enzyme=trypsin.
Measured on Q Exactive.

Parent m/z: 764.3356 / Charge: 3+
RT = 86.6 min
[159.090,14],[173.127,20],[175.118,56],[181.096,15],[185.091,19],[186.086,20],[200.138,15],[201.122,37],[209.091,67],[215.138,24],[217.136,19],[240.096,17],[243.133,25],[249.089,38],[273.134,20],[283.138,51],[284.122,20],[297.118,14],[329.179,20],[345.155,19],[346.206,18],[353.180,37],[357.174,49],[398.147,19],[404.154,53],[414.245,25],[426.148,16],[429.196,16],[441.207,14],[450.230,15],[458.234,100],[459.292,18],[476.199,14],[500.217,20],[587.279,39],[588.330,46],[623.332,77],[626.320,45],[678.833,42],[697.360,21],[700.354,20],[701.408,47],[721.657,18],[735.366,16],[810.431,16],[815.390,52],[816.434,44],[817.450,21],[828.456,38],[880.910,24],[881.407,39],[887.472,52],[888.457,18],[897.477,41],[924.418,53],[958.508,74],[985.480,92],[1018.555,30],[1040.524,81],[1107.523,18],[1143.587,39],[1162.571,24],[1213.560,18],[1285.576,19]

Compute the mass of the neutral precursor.
A neutral mass of 2289.985 Da follows from (m/z − 1.00728) × 3.

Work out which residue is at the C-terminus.
The residue is arginine (R).

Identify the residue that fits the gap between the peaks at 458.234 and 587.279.
The residue mass of glutamine (Q) with deamidation is 129.043, which matches the gap of 129.045.

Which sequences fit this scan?
EPGC[Carbamidomethyl]SMC[Carbamidomethyl]LAMNPDKLQ[Deamidated]PGER
Estimated confidence: confident
Alternatives: none close

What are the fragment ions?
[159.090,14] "?",[173.127,20] "?",[175.118,56] "y1",[181.096,15] "y3++",[185.091,19] "?",[186.086,20] "?",[200.138,15] "?",[201.122,37] "?",[209.091,67] "b2-H2O",[215.138,24] "?",[217.136,19] "?",[240.096,17] "?",[243.133,25] "?",[249.089,38] "?",[273.134,20] "?",[283.138,51] "?",[284.122,20] "b3",[297.118,14] "?",[329.179,20] "?",[345.155,19] "?",[346.206,18] "?",[353.180,37] "?",[357.174,49] "?",[398.147,19] "?",[404.154,53] "?",[414.245,25] "?",[426.148,16] "b4-H2O",[429.196,16] "?",[441.207,14] "y4-NH3",[450.230,15] "?",[458.234,100] "y4",[459.292,18] "?",[476.199,14] "int. MC[Carbamidomethyl]LA",[500.217,20] "?",[587.279,39] "y5",[588.330,46] "?",[623.332,77] "?",[626.320,45] "?",[678.833,42] "y12++",[697.360,21] "?",[700.354,20] "y6",[701.408,47] "?",[721.657,18] "?",[735.366,16] "y13++",[810.431,16] "y7-H2O",[815.390,52] "y14++",[816.434,44] "?",[817.450,21] "?",[828.456,38] "y7",[880.910,24] "y15++",[881.407,39] "y15++ 13C",[887.472,52] "?",[888.457,18] "?",[897.477,41] "?",[924.418,53] "y16++",[958.508,74] "?",[985.480,92] "?",[1018.555,30] "?",[1040.524,81] "y9",[1107.523,18] "?",[1143.587,39] "?",[1162.571,24] "?",[1213.560,18] "?",[1285.576,19] "?"

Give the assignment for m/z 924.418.
m/z 924.418 is identified as y16++, representing the last 16 residues (SMCLAMNPDKLQPGER), charge 2+.